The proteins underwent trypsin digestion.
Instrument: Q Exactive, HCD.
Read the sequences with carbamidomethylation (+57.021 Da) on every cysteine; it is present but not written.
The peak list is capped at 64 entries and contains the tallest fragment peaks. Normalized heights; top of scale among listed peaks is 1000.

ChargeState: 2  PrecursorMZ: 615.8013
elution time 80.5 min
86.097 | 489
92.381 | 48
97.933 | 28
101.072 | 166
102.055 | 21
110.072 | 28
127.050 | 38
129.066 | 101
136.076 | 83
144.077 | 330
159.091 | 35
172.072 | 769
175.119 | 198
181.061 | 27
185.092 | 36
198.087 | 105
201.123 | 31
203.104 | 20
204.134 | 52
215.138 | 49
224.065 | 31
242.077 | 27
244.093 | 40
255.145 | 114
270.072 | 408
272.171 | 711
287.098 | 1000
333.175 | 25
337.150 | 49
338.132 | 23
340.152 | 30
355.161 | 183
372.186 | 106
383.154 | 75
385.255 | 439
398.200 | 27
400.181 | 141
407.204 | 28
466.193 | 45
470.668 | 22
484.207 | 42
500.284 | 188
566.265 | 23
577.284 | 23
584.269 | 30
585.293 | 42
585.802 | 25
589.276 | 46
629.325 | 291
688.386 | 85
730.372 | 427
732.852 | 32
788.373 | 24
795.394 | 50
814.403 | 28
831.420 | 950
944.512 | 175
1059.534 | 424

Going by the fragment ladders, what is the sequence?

Since the precursor at m/z 615.8013 has charge 2+, its neutral mass is 1229.588 Da.

y ions, from the C-terminus, starting at water plus a proton (19.018):
y1 175.119: +156.101 = R
y2 272.171: +97.052 = P
y3 385.255: +113.084 = L/I
y4 500.284: +115.029 = D
y5 629.325: +129.041 = E
y6 730.372: +101.047 = T
y7 831.420: +101.048 = T
y8 944.512: +113.092 = L/I
y9 1059.534: +115.022 = D
Step from the last y ion to MH+: 171.06 = a gap, perhaps G + N

In the b series, reading runs from the N-terminus and begins at a proton (1.007):
b? 172.072: +171.065 = a gap, perhaps G + N
b? 287.098: +115.026 = D
b? 400.181: +113.083 = L/I

So far the sequence reads (171.065 Da)DLTTEDLPR, with masses in place of the unread parts. L = Leu or Ile.

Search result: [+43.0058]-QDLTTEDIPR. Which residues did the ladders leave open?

[+43.0058]-Q accounts for the 171.065 gap (calc. 171.064).
Total: 1229.589 Da calculated, 1229.588 Da from the precursor.

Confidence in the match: 0.85
Fragment annotation: 86.097 immonium L/I, 101.072 immonium Q, 102.055 immonium E, 144.077 a1, 172.072 b1, 175.119 y1, 185.092 int TT-H2O, 203.104 int TT, 215.138 int LT, 255.145 y2-NH3, 270.072 b2-NH3, 272.171 y2, 287.098 b2, 372.186 a3, 383.154 b3-NH3, 385.255 y3, 400.181 b3, 407.204 y7-H2O 2+, 484.207 b4-NH3, 500.284 y4, 584.269 b5-H2O, 629.325 y5, 730.372 y6, 831.420 y7, 944.512 y8, 1059.534 y9